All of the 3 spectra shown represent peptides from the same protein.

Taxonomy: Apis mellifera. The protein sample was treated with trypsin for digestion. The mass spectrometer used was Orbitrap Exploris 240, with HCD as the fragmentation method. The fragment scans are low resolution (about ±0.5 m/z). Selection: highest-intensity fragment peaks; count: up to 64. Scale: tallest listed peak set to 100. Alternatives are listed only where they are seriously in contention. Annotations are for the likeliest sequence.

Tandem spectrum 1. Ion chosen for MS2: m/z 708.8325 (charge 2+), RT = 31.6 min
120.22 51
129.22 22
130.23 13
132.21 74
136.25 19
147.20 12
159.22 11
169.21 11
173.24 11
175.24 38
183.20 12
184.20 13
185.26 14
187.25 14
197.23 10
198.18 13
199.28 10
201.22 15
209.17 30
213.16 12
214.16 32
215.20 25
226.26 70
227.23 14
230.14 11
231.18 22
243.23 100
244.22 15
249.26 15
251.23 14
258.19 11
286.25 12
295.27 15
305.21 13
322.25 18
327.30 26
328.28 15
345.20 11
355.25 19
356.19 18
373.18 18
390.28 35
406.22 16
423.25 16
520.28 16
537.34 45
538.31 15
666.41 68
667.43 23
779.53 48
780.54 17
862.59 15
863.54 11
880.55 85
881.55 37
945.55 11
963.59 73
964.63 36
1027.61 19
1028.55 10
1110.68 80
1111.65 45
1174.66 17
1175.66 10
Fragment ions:
* 175.24 = y1 +R
* 322.25 = y2 +F
* 423.25 = y3 +T
* 666.41 = y5 +EN
* 779.53 = y6 +I
* 880.55 = y7 +T
* 1027.61 = y8 +M[+15.9949]
* 1174.66 = y9 +F
* 243.23 = b2 +NQ
* 390.28 = b3 +F
* 226.26 = b2-NH3
* 373.18 = b3-NH3
* 520.28 = b4-NH3
* 537.34 = y4 or b4
* 120.22 = immonium F
* 667.43 = y5 isotope
* 780.54 = y6 isotope
* 881.55 = y7 isotope
* 1028.55 = y8 isotope
* 1175.66 = y9 isotope
Top hit: NQFM[+15.9949]TIENTFR [99%]

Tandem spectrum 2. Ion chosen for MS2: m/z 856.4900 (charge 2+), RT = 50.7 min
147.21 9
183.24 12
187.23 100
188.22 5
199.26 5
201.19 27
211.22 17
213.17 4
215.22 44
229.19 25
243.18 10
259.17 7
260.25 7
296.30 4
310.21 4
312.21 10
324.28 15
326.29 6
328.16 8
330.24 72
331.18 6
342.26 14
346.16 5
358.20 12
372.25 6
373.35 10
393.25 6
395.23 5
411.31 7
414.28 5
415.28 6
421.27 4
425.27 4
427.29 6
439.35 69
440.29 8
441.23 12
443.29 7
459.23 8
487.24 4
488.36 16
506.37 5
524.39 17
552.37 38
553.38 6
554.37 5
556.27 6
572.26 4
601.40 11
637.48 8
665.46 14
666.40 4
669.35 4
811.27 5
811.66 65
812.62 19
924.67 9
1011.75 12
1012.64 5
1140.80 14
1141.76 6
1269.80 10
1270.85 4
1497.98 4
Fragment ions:
* 147.21 = y1 +K
* 260.25 = y2 +I
* 373.35 = y3 +L
* 488.36 = y4 +D
* 601.40 = y5 +L
* 811.66 = y7 +PL
* 924.67 = y8 +I
* 1011.75 = y9 +S
* 506.37 = y9++
* 1140.80 = y10 +E
* 1269.80 = y11 +E
* 1497.98 = y13 +DL
* 215.22 = b2 +TL
* 330.24 = b3 +D
* 443.29 = b4 +L
* 572.26 = b5 +E
* 243.18 = y2-NH3
* 312.21 = b3-H2O
* 425.27 = b4-H2O
* 187.23 = a2
* 415.28 = a4
* 812.62 = y7 isotope
* 1012.64 = y9 isotope
* 1141.76 = y10 isotope
* 1270.85 = y11 isotope
Top hit: TLDLEESIPLLDLIK [99%]

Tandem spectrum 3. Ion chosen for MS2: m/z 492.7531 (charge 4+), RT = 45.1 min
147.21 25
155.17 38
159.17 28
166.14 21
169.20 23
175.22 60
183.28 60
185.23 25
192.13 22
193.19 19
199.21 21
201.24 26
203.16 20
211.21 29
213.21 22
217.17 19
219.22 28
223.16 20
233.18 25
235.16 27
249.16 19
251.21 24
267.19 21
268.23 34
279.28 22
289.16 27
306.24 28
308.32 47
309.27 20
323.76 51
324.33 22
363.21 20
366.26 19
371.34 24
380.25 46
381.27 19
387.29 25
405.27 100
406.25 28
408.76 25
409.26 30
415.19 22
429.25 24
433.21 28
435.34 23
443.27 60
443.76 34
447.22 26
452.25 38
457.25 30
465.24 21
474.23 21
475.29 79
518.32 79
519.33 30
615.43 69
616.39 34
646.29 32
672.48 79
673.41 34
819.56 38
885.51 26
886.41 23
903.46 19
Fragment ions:
* 175.22 = y1 +R
* 306.24 = y2 +M
* 405.27 = y3 +V
* 615.43 = y5 +PI
* 308.32 = y5++
* 672.48 = y6 +G
* 819.56 = y7 +F
* 267.19 = b2 +HE
* 646.29 = b5 +HNQ
* 323.76 = b5++
* 380.25 = b6++ +I
* 408.76 = b7++ +G
* 903.46 = b8 +S
* 289.16 = y2-NH3
* 387.29 = y3-H2O
* 249.16 = b2-H2O
* 885.51 = b8-H2O
* 452.25 = b8++ or b12+++
* 518.32 = b4 or y4
* 406.25 = y3 isotope
* 616.39 = y5 isotope
* 673.41 = y6 isotope
Top hit: HEHNQIGSFVFGPIVMR [99%]

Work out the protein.
Pentatricopeptide repeat-containing protein 2, mitochondrial (LOC552071, A0A7M7GLW3).

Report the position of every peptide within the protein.
NQFMTIENTFR (53-63), HEHNQIGSFVFGPIVMR (110-126), TLDLEESIPLLDLIK (310-324).

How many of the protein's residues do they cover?
11% (43 of 376 residues).